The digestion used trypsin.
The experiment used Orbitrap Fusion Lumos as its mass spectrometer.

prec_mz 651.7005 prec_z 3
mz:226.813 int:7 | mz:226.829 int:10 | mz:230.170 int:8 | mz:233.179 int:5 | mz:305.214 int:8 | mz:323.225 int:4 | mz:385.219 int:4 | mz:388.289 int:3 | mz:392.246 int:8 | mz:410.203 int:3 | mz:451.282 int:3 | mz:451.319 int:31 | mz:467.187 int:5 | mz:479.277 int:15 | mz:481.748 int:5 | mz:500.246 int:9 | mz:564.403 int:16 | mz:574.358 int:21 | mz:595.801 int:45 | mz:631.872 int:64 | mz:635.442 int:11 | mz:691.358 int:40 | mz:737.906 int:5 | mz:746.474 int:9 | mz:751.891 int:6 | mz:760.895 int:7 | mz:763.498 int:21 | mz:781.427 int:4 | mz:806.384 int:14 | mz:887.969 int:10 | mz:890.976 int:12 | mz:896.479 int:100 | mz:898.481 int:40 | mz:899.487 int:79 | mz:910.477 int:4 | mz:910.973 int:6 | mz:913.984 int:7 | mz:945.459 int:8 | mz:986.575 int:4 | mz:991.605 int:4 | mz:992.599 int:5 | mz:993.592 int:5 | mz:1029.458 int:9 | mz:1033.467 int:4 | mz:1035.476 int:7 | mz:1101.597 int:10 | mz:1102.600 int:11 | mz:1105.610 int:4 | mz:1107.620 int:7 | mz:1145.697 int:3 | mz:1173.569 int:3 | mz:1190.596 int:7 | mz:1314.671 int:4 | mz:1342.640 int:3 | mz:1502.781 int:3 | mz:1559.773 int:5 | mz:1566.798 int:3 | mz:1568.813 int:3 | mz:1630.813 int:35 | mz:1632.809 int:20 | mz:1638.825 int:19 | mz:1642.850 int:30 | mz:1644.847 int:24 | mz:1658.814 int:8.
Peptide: [TMTpro]-SSPDDRLDQALK[TMTpro] - 0.99
Chemical formula: C71[13C]14H143N19[15N]4O28
Monoisotopic mass: 1952.0824 Da
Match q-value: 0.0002
Matched peaks: 305.21 [whole tag] | 385.22 [int. DRL] | 392.25 [b1] | 451.28 [a2] | 451.32 [y1] | 479.28 [b2] | 481.75 [b6 2+] | 500.25 [int. DDRL] | 564.40 [y2] | 574.36 [y7 2+] | 595.80 [b8 2+] | 631.87 [y8 2+] | 635.44 [y3] | 691.36 [b4] | 737.91 [y10 2+] | 746.47 [y4-NH3] | 751.89 [b11 2+] | 763.50 [y4] | 781.43 [y11 2+] | 806.38 [b5] | 945.46 [b6-NH3] | 991.61 [y6] | 1173.57 [b8-NH3] | 1190.60 [b8] | 1502.78 [b11]